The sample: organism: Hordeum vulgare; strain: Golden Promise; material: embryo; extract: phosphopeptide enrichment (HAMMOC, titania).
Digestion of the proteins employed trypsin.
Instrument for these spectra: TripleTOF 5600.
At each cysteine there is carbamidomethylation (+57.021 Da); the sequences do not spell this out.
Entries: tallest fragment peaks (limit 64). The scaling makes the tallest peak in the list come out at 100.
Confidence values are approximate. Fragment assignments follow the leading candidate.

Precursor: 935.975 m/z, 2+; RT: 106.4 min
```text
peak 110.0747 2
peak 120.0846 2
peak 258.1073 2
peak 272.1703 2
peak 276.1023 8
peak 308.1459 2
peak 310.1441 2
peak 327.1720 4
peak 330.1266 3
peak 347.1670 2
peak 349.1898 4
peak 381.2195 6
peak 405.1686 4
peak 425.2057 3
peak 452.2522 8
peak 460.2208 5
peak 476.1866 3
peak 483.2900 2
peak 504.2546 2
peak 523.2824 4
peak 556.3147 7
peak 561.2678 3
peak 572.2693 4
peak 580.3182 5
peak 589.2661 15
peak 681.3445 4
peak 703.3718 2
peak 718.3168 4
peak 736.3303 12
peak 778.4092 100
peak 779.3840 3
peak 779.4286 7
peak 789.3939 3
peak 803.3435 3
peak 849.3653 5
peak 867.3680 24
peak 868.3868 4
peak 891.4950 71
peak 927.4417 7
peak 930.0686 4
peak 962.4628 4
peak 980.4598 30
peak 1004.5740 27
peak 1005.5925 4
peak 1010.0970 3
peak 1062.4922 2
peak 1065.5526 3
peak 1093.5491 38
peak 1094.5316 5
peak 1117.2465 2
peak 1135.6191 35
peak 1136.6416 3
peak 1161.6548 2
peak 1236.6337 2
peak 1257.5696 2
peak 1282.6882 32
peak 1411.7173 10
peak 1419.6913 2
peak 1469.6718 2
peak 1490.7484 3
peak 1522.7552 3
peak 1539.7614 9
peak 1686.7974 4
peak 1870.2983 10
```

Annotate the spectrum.
381.2195 y3+, 452.2522 y4+, 523.2824 y5+, 580.3182 y6+, 681.3445 y7+, 778.4092 y8+, 891.4950 y9+, 1004.5740 y10+, 1135.6191 y11+, 1282.6882 y12+, 1411.7173 y13+, 1539.7614 y14+, 1686.7974 y15+, 460.2208 b4+, 589.2661 b5+, 736.3303 b6+, 867.3680 b7+, 980.4598 b8+, 1093.5491 b9+, 1419.6913 b13+, 1490.7484 b14+, 1522.7552 y14-NH3+, 718.3168 b6-H2O+, 849.3653 b7-H2O+, 962.4628 b8-H2O+, 561.2678 a5+, 1065.5526 a9+, 258.1073 int QE, 276.1023 int M(ox)Q

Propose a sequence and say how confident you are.
* LAM(ox)QEFMILPTGAASFK (confident, 99%)

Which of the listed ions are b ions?
b4, b5, b6, b7, b8, b9, b13 and b14.

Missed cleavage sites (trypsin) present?
No missed cleavages.

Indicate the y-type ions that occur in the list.
y3, y4, y5, y6, y7, y8, y9, y10, y11, y12, y13, y14 and y15.